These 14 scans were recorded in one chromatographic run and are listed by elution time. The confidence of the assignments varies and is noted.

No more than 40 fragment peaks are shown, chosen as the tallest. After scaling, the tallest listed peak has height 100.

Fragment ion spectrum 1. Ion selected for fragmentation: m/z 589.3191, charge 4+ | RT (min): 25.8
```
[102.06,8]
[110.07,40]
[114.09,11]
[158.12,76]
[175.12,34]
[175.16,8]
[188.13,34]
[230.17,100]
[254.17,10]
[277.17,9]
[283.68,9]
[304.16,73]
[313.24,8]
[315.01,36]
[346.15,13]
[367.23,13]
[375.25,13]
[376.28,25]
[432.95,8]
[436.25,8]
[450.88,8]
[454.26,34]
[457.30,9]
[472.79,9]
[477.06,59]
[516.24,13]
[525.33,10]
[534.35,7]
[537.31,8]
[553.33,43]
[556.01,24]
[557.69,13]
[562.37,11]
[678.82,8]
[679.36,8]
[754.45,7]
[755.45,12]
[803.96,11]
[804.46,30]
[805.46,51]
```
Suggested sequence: [TMT6plex]-HSVIQN[Deamidated]GK[TMT6plex]ENSAIPDER picked at isotope +1
How sure: tentative, 45%
Peaks accounted for:
ion	m/z
Imm-E	102.06
Imm-H	110.07
y1	175.12
intact tag	230.17
b3++	277.17
y2	304.16
b1	367.23
b2-H2O	436.25
b2	454.26
y4	516.24
a3	525.33
b3	553.33

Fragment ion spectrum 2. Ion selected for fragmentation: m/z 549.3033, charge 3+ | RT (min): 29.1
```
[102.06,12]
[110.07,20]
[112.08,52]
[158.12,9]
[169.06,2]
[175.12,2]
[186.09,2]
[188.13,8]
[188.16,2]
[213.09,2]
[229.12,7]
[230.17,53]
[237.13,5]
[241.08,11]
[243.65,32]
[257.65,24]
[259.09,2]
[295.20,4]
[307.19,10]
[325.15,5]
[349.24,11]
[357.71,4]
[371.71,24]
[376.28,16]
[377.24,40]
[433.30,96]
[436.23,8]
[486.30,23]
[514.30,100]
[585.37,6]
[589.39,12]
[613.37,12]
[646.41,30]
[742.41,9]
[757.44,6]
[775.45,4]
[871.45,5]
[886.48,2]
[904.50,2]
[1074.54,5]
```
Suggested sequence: [TMT6plex]-FGFSQDSGRGK[TMT6plex] picked at isotope +2
How sure: leaning, 75%
Peaks accounted for:
ion	m/z
intact tag	230.17
a1	349.24
y1	376.28
b1	377.24
y2	433.30

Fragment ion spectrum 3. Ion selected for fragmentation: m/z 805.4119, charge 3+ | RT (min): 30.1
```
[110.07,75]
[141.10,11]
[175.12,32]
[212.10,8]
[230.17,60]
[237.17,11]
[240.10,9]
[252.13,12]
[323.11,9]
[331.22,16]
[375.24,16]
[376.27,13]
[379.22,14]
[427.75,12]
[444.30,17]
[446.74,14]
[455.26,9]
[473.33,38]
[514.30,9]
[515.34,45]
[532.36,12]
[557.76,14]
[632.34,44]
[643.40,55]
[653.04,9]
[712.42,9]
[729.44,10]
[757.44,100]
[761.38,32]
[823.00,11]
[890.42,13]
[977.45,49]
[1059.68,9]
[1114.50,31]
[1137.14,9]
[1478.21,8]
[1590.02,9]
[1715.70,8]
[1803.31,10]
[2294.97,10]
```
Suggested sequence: [TMT6plex]-TLAQNPATSSVHSEEGAESIR picked at isotope +1
How sure: confident, 99%
Peaks accounted for:
ion	m/z
Imm-H	110.07
y1	175.12
int(NP)	212.10
intact tag	230.17
b1	331.22
y3	375.24
b2	444.30
b3	515.34
y10++	557.76
y6	632.34
b4	643.40
b5	757.44
y7	761.38
y8	890.42
y9	977.45
y10	1114.50

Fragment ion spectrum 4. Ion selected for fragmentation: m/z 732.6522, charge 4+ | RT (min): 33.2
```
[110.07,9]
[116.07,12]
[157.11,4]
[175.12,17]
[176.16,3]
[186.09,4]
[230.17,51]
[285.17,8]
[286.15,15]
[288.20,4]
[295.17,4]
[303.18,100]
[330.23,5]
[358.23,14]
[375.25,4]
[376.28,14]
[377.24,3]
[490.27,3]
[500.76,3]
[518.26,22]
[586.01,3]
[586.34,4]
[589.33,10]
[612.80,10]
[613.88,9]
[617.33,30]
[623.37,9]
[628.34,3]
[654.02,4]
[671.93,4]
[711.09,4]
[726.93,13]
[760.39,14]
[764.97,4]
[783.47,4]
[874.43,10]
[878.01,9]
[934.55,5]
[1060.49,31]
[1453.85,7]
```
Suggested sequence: [TMT6plex]-QC[Carbamidomethyl]VE[Methyl]NADLPEGEK[TMT6plex]K[TMT6plex]PIDQR
How sure: fairly confident, 90%
Peaks accounted for:
ion	m/z
y1-H2O	157.11
y1	175.12
int(NA)	186.09
intact tag	230.17
y2-H2O	285.17
y2-NH3	286.15
y2	303.18
a1	330.23
b1	358.23
a2	490.27
b2	518.26
a3	589.33
b3	617.33
y12+++	623.37
y5	628.34
y7++	671.93
b4	760.39
y9++	764.97
b5	874.43
y11++	878.01
y12++	934.55
b7	1060.49

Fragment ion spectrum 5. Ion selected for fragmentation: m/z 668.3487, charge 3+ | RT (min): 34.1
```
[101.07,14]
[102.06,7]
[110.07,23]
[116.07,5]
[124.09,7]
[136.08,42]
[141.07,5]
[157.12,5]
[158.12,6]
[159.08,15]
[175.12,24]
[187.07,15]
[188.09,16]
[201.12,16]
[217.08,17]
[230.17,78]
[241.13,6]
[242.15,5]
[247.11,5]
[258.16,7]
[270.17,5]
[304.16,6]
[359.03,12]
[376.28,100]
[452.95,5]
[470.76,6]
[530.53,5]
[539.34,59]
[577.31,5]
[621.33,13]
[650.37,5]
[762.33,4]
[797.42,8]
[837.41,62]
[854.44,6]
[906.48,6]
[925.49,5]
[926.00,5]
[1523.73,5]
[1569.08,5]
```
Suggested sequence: TRYTVTDLQAGEEYK[TMT6plex]
How sure: confident, 99%
Peaks accounted for:
ion	m/z
Imm-Q	101.07
Imm-E	102.06
Imm-Y	136.08
int(GE-CO)	159.08
int(GE)	187.07
int(TV)	201.12
int(TD)	217.08
intact tag	230.17
b2-NH3	241.13
int(LQ)	242.15
b2	258.16
y2++	270.17
y1	376.28
y2	539.34
b5	621.33
y3-H2O	650.37
y4	797.42
b7	837.41
y5	854.44
y6	925.49

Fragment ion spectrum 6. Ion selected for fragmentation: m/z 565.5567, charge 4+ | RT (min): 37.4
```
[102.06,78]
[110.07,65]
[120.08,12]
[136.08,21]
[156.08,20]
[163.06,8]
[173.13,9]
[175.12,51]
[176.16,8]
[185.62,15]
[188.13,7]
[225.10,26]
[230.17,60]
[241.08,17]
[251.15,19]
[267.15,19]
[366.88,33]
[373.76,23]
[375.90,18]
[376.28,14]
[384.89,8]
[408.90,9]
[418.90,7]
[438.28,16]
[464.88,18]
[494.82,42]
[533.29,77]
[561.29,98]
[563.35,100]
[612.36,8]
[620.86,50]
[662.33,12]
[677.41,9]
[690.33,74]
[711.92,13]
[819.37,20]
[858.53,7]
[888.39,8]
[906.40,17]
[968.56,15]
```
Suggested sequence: [TMT6plex]-N[Ammonia-loss]AYEESLDHLETLK[TMT6plex]R
How sure: leaning, 70%
Peaks accounted for:
ion	m/z
Imm-E	102.06
Imm-H	110.07
Imm-Y	136.08
y1	175.12
intact tag	230.17
int(HL)	251.15
y4++	373.76
y7+++	375.90
y5++	438.28
y6++	494.82
a3	533.29
b3	561.29
y7++	563.35
y8++	620.86
a4	662.33
y9++	677.41
b4	690.33
y10-H2O++	711.92
b5	819.37
y5-NH3	858.53
b6-H2O	888.39
b6	906.40

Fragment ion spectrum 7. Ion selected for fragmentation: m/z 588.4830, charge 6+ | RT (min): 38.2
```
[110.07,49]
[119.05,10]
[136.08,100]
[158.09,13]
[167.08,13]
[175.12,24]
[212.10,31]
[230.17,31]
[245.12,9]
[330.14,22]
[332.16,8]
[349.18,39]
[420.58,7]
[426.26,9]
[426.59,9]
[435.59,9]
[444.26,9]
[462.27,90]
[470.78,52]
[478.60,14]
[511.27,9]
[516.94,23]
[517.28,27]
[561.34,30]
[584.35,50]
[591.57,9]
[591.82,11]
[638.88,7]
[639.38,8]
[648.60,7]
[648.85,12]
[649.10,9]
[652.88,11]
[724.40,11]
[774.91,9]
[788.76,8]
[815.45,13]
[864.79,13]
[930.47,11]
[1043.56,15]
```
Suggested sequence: [TMT6plex]-HK[TMT6plex]TDLNHEN[Deamidated]LK[TMT6plex]GGDDLDPNYVLSSR
How sure: leaning, 75%
Alternative assignments: [TMT6plex]-HK[TMT6plex]TDLNHENLK[TMT6plex]GGDDLDPN[Deamidated]YVLSSR - doubtful, 10%
Peaks accounted for (best match):
ion	m/z
Imm-H	110.07
Imm-Y	136.08
y1-NH3	158.09
y1	175.12
int(PN)	212.10
intact tag	230.17
y2-NH3	245.12
y3-NH3	332.16
y3	349.18
b7+++	435.59
y4-H2O	444.26
y4	462.27
b4++	470.78
b8+++	478.60
b9+++	516.94
b9+++ M+1	517.28
y5	561.34
b6++	584.35
b7++	652.88
y6	724.40
b9++	774.91

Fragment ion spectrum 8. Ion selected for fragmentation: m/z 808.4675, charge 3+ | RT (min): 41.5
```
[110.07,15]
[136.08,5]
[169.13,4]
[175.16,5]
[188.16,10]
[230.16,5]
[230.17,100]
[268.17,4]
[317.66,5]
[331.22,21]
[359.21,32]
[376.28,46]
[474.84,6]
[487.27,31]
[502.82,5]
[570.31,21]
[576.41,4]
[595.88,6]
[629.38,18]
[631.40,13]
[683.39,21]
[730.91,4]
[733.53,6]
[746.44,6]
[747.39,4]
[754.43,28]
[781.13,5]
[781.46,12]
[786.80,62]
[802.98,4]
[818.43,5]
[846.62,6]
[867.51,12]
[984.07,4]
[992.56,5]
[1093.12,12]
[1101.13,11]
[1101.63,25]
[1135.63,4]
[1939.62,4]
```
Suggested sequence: [TMT6plex]-EQM[Oxidation]IALTEANETLK[TMT6plex]K[TMT6plex] picked at isotope +1
How sure: confident, 99%
Peaks accounted for:
ion	m/z
intact tag	230.17
a1	331.22
b1	359.21
y1	376.28
b2	487.27
b3-CH4SO	570.31
y6++	595.88
y7++	631.40
b4-CH4SO	683.39
y2	733.53
y9++	746.44
b4	747.39
b5-CH4SO	754.43
prec-CH4SO+++	786.80
y10++	802.98
b5	818.43
y3	846.62
b6-CH4SO	867.51

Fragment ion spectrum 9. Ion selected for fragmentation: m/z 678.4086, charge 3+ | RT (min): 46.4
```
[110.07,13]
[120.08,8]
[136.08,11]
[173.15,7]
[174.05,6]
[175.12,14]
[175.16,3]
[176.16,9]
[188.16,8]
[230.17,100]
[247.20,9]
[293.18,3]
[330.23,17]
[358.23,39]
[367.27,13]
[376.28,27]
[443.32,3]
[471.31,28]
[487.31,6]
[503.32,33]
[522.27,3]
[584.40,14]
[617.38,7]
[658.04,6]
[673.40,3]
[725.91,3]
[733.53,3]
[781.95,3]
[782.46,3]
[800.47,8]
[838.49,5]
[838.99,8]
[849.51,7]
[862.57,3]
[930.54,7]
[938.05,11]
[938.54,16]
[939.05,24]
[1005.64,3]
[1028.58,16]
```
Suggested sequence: [TMT6plex]-QLLSELDE[Methyl]EK[TMT6plex]K[TMT6plex]
How sure: leaning, 80%
Alternative assignments: [TMT6plex]-QLLSELDEE[Methyl]K[TMT6plex]K[TMT6plex] - doubtful, 10%
Peaks accounted for (best match):
ion	m/z
intact tag	230.17
a1	330.23
b1	358.23
y2++	367.27
y1	376.28
a2	443.32
b2	471.31
int(EK[TMT6plex])	487.31
y4++	503.32
b3	584.40
y6++	617.38
y2	733.53
y9++	781.95
b5-H2O	782.46
b5	800.47
y10++	838.49
y10++ M+1	838.99
y3	862.57
y4	1005.64
b7	1028.58

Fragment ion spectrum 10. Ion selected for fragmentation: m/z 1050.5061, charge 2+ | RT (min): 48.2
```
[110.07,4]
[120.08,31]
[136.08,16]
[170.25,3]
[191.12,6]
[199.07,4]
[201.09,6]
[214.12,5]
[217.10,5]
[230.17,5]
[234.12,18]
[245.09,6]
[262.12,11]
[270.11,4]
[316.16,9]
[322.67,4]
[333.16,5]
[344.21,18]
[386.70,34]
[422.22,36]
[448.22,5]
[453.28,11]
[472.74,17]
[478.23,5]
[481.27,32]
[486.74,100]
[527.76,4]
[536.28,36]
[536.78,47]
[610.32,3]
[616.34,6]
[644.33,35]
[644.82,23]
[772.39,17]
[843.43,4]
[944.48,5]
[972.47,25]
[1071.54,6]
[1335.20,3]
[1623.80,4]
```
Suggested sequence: [TMT6plex]-NHYQAEVFSVNFAESE
How sure: leaning, 75%
Peaks accounted for:
ion	m/z
Imm-H	110.07
Imm-F	120.08
Imm-Y	136.08
intact tag	230.17
int(NFA)	333.16
b1	344.21
int(FSVN)	448.22
a2	453.28
b2	481.27
a3	616.34
b3	644.33
b9-NH3++	644.82
b4	772.39
b5	843.43
a6	944.48
b6	972.47
b7	1071.54

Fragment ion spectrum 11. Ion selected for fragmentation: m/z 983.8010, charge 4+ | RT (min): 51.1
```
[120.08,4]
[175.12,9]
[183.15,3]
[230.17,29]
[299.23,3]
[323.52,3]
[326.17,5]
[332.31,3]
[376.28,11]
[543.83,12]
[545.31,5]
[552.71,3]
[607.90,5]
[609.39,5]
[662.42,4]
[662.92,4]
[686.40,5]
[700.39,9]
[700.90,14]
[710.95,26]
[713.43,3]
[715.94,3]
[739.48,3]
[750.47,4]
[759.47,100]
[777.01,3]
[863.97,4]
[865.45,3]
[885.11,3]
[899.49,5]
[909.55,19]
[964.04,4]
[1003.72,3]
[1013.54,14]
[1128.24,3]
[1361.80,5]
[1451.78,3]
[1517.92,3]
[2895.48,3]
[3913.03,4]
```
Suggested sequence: [TMT6plex]-SK[Succinyl]PSK[TMT6plex]PSEPM[Oxidation]FALDPIDPPGK[TMT6plex]PVPLNITR
How sure: doubtful, 30%
Peaks accounted for:
ion	m/z
Imm-F	120.08
y1	175.12
intact tag	230.17
int(K[Succinyl]P)	326.17
b5++	543.83
b2	545.31
int(PPGK[TMT6plex])	609.39
y10++	662.42
y10++ M+1	662.92
b8++	700.39
b8++ M+1	700.90
y11++	710.95
y6	713.43
y12-H2O++	750.47
y12++	759.47
y8	909.55

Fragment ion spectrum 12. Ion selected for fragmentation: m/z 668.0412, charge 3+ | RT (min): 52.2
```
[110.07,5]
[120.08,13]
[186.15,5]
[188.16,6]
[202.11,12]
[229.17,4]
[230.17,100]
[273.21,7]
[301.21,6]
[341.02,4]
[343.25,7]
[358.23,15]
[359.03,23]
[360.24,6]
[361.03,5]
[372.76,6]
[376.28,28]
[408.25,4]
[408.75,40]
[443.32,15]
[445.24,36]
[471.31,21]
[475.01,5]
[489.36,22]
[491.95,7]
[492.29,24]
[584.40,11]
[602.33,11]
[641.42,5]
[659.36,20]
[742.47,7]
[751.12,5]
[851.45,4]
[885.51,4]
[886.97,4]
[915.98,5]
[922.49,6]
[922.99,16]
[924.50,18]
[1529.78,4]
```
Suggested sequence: [TMT6plex]-AGLLGTLEEMRD[Dehydrated]EK[TMT6plex]
How sure: leaning, 75%
Alternative assignments: [TMT6plex]-AGLLGTLEEMRDE[Dehydrated]K[TMT6plex] - doubtful, 10%
Peaks accounted for (best match):
ion	m/z
intact tag	230.17
a1	273.21
b1	301.21
b2	358.23
y1	376.28
a3	443.32
y5++	445.24
b3	471.31
b4	584.40
y3	602.33
b5	641.42
b6	742.47
y13++	851.45

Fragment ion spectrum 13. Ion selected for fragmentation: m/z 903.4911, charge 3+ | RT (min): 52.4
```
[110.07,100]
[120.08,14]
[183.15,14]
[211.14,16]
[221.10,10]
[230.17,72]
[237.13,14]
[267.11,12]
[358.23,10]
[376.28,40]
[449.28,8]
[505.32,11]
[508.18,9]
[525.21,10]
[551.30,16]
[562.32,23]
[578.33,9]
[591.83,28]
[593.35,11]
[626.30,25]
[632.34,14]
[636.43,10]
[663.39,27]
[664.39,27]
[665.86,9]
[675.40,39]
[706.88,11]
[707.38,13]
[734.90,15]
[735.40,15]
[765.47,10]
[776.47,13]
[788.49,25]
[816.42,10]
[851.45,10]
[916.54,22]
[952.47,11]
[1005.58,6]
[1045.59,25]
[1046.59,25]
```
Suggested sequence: [TMT6plex]-QGFLLQEHFTAEATQLASEK[TMT6plex] picked at isotope +2
How sure: confident, 99%
Peaks accounted for:
ion	m/z
Imm-H	110.07
Imm-F	120.08
intact tag	230.17
int(EH)	267.11
b1	358.23
y1	376.28
y2	505.32
b3	562.32
b8++	591.83
y4	663.39
y4 M+1	664.39
b4	675.40
b10-H2O++	706.88
b10-NH3++	707.38
y5	776.47
b5	788.49
b13++	851.45
b6	916.54
y7	1005.58
b7	1045.59
b7 M+1	1046.59

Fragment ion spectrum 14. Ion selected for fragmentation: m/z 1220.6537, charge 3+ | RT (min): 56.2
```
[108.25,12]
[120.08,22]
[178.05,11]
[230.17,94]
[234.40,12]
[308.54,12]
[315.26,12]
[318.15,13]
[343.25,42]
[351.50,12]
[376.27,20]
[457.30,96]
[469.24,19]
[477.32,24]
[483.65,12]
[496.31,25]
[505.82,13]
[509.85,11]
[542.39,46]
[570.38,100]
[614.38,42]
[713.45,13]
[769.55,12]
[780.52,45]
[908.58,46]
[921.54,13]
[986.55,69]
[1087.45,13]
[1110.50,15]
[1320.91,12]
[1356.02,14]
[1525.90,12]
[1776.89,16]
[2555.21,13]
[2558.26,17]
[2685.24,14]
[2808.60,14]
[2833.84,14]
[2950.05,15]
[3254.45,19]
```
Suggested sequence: [TMT6plex]-INLPIQTFSALN[Deamidated]FRETSPEQRGSEVHTK[TMT6plex] picked at isotope +1
How sure: tentative, 45%
Alternative assignments: [TMT6plex]-INLPIQTFSALNFRETSPEQ[Deamidated]RGSEVHTK[TMT6plex] picked at isotope +1 - doubtful, 25%; [TMT6plex]-INLPIQTFSALNFRETSPEQRGSEVHTK[TMT6plex] picked at isotope +2 - doubtful, 20%
Peaks accounted for (best match):
ion	m/z
Imm-F	120.08
intact tag	230.17
a1	315.26
b1	343.25
y1	376.27
b2	457.30
y2	477.32
a3	542.39
b3	570.38
y3	614.38
y4	713.45
b5	780.52
b6	908.58
y7	986.55

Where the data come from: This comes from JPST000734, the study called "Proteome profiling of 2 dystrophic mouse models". The biological source of the sample is Mus musculus. Conditions of this sample: strain: C57BL/6 background; material: tibialis anterior muscle; health: mixed: healthy and Duchenne muscular dystrophy models; multiplexed genotypes: wild type, mdx, mdx52 (3 mice each); fraction: IEF fraction 69. Digestion protease: trypsin. MS/MS on Q Exactive, fragmentation by HCD.